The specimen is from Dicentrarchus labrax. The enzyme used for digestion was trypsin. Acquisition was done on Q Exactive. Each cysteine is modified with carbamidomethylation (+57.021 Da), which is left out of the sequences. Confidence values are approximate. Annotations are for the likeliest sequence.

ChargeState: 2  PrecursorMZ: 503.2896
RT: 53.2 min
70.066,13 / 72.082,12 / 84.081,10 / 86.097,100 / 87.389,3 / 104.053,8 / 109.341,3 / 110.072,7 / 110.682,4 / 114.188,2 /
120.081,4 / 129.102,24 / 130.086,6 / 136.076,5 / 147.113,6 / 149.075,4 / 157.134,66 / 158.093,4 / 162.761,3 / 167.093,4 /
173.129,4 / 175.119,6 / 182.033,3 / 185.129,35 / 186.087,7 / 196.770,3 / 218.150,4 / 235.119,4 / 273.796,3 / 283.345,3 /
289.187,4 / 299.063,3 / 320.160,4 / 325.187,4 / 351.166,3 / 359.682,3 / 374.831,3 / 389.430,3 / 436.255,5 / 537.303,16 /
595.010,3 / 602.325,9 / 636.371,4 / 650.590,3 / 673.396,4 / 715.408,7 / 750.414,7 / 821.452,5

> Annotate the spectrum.
147.113 = y1, 218.150 = y2, 289.187 = y3, 436.255 = y4, 537.303 = y5, 636.371 = y6, 750.414 = y7, 821.452 = y8, 185.129 = b2, 129.102 = y1-18, 130.086 = y1-17, 157.134 = a2, 158.093 = int AN-28, 186.087 = int AN, 320.160 = int TFA, 72.082 = immonium V, 84.081 = immonium K-17, 86.097 = immonium L/I, 120.081 = immonium F

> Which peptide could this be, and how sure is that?
ALANVTFAAK
ID confidence: confident, 99%

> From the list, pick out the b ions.
b2.

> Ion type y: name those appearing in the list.
y1, y2, y3, y4, y5, y6, y7 and y8.